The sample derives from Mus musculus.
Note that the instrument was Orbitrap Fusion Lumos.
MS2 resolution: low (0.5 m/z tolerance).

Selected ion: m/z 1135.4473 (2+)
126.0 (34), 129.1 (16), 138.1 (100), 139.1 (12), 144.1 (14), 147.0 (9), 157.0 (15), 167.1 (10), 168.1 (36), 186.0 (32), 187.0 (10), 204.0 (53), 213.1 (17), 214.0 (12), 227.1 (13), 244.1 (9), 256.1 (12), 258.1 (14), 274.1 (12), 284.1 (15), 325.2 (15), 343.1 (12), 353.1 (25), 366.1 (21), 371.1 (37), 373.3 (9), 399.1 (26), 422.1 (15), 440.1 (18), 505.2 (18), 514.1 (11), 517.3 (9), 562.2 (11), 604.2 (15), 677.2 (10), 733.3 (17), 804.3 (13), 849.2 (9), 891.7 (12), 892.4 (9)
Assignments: nothing assigned
Best hit: unknown
Precursor neutral mass: 2268.880 Da